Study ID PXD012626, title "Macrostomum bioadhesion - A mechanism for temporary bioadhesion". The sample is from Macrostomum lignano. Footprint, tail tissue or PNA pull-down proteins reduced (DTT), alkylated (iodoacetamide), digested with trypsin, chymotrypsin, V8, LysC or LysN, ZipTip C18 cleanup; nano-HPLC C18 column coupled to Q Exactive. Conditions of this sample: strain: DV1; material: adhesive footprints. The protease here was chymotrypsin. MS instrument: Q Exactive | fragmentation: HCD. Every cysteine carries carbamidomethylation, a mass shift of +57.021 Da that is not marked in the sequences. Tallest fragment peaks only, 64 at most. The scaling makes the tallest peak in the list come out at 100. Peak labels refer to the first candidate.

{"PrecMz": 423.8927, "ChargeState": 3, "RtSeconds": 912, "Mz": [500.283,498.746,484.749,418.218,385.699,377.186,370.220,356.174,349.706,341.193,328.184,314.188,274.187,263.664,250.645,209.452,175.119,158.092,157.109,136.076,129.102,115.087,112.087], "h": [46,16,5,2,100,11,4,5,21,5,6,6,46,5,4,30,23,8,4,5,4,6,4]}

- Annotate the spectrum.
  {"y1 +R": 175.119, "y2 +V": 274.187, "y4 +PE": 500.283, "y4^2+": 250.645, "b3 +RNV": 370.220, "b4^2+ +R": 263.664, "b5^2+ +E": 328.184, "b6^2+ +D": 385.699, "b8^2+ +PE": 498.746, "y1-18": 157.109, "y1-17": 158.092, "b6-17^2+": 377.186, "precursor-17^3+": 418.218, "Imm-R-17": 112.087}

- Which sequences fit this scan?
  RNVREDPEVR
Chance of being right: 0.99

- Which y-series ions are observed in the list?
  y1, y2 and y4.

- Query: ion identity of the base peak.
  The peak at m/z 385.699 is the ion b6^2+, which here means the first 6 residues (RNVRED), charge 2+.

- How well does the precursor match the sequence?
  The deviation from the calculated m/z of 423.8935 is -1.8 ppm.

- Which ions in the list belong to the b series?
  b3, b4, b5, b6 and b8.